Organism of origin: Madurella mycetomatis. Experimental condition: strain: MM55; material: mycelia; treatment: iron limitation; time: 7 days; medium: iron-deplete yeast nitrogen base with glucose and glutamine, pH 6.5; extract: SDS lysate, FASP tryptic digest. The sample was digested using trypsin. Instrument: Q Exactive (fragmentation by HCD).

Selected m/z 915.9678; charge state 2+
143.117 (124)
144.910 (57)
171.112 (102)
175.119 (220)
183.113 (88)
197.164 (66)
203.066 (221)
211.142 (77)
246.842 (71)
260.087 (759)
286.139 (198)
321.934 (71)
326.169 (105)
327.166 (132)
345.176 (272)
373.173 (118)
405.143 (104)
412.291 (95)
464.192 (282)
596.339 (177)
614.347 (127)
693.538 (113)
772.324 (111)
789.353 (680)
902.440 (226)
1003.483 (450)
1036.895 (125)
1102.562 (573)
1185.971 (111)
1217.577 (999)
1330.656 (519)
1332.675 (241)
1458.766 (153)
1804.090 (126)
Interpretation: SDGLKIDVTLPVEC(cam)ER (99%)
PTMs: carbamidomethylation on C14; Molecular formula: C77H131N21O28S; Calculated mass: 1829.9193 Da; Mass error: +0.9 ppm; Share of listed intensity explained: 83%; Measured neutral mass: 1829.921 Da; Peptide ends: one end was not made by the enzyme; Order not shown by the fragments: S1-D2, P11-E13, C14-E15
Peak identities:
* 143.117 = GL-CO internal
* 171.112 = GL internal
* 175.119 = y1
* 203.066 = b2
* 211.142 = LP internal
* 260.087 = b3
* 286.139 = DGL internal
* 326.169 = PVE internal
* 345.176 = a4
* 373.173 = b4
* 412.291 = GLKI internal
* 464.192 = y3
* 596.339 = b6-H2O
* 614.347 = b6
* 772.324 = y6-NH3
* 789.353 = y6
* 902.440 = y7
* 1003.483 = y8
* 1102.562 = y9
* 1217.577 = y10
* 1330.656 = y11
* 1458.766 = y12